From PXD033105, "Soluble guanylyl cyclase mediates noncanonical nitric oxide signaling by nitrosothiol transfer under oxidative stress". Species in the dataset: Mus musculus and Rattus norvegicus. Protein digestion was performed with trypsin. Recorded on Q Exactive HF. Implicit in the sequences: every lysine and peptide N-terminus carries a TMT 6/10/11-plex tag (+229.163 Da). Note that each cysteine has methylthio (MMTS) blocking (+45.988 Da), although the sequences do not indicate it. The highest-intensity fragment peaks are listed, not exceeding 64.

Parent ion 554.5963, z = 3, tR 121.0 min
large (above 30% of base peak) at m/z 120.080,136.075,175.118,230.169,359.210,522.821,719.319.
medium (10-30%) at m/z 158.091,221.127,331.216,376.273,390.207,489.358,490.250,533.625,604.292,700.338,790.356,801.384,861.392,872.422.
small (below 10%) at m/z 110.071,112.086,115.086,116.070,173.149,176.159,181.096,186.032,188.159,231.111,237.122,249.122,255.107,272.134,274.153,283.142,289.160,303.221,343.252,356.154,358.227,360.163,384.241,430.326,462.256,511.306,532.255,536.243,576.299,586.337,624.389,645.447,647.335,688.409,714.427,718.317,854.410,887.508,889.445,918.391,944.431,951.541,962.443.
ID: EMNDAATFYTNR
Confidence: 0.99
Other possibilities: none
Modified residues: only the fixed ones
Monoisotopic mass: 1660.7718 Da
Cleavages seen: 10 of 11
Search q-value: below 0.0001
Order taken from the database: F8-Y9
Peak labels:
112.086 immonium R-NH3
120.080 immonium F
136.075 immonium Y
158.091 y1-NH3
175.118 y1
221.127 int TF-CO
230.169 whole tag
231.111 int TF-H2O
249.122 int TF
272.134 y2-NH3
289.160 y2
331.216 a1
359.210 b1
390.207 y3
462.256 a2
490.250 b2
536.243 y4-NH3
576.299 a3
604.292 b3
700.338 y5
719.319 b4
790.356 b5
801.384 y6
854.410 y7-H2O
861.392 b6
872.422 y7
944.431 b7-H2O
962.443 b7